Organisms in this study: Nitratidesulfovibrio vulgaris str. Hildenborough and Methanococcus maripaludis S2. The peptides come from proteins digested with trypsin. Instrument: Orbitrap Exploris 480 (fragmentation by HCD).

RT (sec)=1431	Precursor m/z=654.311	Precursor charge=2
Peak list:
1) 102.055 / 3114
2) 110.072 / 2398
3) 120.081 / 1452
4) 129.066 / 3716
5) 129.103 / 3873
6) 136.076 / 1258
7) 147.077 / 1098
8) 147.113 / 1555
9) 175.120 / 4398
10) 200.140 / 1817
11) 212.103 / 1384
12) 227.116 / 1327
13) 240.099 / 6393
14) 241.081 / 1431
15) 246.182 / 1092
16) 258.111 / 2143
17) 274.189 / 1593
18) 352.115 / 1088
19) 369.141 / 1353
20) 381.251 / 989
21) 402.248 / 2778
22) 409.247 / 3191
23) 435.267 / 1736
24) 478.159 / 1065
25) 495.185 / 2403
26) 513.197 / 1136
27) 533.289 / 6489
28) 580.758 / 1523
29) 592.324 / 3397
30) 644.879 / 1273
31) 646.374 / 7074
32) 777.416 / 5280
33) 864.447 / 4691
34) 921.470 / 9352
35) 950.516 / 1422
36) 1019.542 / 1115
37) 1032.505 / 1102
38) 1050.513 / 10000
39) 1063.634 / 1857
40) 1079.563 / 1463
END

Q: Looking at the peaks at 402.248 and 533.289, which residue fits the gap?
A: gap=131.041; residue=methionine (M); residue mass=131.040

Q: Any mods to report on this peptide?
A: Modifications to report: none.

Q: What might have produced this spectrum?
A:
1. EQEGSMLMQVR (secure, 99%)

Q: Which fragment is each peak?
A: 102.055 a1; 175.120 y1; 240.099 b2-H2O; 241.081 b2-NH3; 258.111 b2; 274.189 y2; 369.141 b3-H2O; 402.248 y3; 513.197 b5-H2O; 533.289 y4; 646.374 y5; 777.416 y6; 864.447 y7; 921.470 y8; 1032.505 y9-H2O; 1050.513 y9

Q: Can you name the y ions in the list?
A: y1, y2, y3, y4, y5, y6, y7, y8 and y9.

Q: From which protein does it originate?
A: Uncharacterized protein (DVU_0614, Q72EG4, Nitratidesulfovibrio vulgaris), residues 64 to 74.

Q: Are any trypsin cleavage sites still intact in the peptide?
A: Missed cleavages: none.

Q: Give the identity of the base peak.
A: The peak at m/z 1050.513 belongs to y9, i.e. the last 9 residues (EGSMLMQVR), charge 1+.